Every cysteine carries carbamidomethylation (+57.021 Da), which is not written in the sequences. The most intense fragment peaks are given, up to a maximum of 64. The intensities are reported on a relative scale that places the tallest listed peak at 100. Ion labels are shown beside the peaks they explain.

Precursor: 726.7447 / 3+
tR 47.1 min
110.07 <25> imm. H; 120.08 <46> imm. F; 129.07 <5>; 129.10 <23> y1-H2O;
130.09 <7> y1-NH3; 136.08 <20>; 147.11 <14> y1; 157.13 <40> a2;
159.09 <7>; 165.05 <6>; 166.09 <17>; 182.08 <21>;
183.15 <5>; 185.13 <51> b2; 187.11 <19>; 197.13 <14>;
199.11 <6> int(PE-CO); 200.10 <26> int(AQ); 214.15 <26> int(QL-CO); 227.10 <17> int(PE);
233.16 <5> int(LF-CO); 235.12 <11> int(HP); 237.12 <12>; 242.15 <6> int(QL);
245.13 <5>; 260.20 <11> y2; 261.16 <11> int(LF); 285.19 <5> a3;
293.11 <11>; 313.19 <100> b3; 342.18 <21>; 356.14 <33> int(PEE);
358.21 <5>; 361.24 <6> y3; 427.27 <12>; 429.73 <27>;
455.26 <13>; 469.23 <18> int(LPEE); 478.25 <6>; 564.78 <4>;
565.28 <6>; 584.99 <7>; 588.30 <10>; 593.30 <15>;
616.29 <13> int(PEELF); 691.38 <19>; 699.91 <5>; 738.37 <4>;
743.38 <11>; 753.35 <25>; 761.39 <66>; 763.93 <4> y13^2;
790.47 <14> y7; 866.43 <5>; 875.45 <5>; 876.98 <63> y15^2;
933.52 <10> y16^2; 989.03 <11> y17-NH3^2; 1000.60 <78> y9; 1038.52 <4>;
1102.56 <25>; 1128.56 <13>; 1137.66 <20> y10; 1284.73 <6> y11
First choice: LAQLPEELFHPLTSLQTLK [very high, 99%]
Theoretical neutral mass: 2177.2096 Da; Intensity explained: 61%; Source protein: Carboxypeptidase N subunit 2 (CPN2, P22792); Residues: 181-199; Precursor neutral mass: 2177.212 Da; Order not fixed by the main ion series: L1-A2, P5-E6, E7-L8, P11-L12, T13-Q16

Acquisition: Material from Homo sapiens was analysed. The peptide ions were fragmented by HCD.